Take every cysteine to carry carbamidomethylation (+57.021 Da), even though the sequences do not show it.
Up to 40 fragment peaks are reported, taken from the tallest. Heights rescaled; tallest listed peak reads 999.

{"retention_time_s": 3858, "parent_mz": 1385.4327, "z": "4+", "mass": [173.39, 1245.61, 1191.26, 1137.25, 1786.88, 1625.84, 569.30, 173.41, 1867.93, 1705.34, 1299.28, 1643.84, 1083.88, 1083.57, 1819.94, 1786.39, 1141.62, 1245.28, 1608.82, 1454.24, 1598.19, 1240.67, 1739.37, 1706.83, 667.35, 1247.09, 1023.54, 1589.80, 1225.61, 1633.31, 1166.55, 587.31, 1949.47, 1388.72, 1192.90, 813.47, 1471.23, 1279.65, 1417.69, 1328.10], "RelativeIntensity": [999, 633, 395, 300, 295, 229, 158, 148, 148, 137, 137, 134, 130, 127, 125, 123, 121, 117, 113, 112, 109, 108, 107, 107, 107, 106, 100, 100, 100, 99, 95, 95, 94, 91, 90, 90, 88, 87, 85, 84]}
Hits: no confident match
Precursor neutral mass: 5537.702 Da

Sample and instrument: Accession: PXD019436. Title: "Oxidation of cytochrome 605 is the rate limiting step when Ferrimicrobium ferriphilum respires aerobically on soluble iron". The sample was prepared from Ferrimicrobium acidiphilum DSM 19497. Conditions of this sample: run type: fraction series; strain: DSM 19497; material: cells; fraction: basic reverse phase fraction 07. Proteins were proteolysed with trypsin. Acquisition: HCD on Orbitrap Fusion.